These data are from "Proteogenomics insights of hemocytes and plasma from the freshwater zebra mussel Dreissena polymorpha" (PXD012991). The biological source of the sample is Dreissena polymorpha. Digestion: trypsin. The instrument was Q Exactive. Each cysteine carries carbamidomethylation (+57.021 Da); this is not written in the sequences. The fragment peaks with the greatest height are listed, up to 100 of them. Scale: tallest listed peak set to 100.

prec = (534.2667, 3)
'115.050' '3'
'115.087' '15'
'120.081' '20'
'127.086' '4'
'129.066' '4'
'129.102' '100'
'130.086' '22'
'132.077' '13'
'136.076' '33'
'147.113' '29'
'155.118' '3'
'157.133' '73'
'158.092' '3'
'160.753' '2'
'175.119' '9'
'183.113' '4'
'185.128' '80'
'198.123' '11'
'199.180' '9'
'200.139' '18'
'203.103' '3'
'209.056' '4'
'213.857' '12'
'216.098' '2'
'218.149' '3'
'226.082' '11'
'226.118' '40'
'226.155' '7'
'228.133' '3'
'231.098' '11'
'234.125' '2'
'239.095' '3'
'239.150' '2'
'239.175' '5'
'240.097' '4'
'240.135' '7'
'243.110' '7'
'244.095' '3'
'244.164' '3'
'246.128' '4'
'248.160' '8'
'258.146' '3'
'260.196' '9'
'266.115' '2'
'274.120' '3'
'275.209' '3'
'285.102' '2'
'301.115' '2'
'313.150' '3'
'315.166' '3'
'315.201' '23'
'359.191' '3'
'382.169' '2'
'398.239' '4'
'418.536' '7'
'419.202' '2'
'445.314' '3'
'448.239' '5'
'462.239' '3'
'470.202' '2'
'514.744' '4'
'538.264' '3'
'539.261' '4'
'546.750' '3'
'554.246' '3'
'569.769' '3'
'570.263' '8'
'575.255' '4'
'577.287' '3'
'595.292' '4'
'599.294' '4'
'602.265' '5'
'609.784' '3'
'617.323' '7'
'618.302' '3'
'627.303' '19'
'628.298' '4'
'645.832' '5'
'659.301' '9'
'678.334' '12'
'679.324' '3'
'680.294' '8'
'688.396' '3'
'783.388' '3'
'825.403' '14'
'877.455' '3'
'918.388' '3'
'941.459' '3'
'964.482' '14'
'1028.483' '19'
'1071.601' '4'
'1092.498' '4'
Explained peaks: 147.113 (y1), 218.149 (y2), 315.201 (y3), 462.239 (y4), 599.294 (y5), 1092.498 (y10), 546.750 (y10^2+), 659.301 (y12^2+), 185.128 (b2), 129.102 (y1-18), 130.086 (y1-17), 200.139 (y2-18), 398.239 (y4-64), 1028.483 (y10-64), 514.744 (y10-64^2+), 602.265 (y11-17^2+), 627.303 (y12-64^2+), 157.133 (a2), 313.150 (internal PQS)
Suggested sequence: ALVPQSSATM[+15.9949]HM[+15.9949]PAK
How sure: 99%
Mods: oxidation on M10 and oxidation on M12 | Monoisotopic mass: 1599.7749 Da | Error: +2.1 ppm | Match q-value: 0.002 | Precursor neutral mass: 1599.778 Da | Order not shown by the fragments: A1-L2, P4-Q5, S6-M10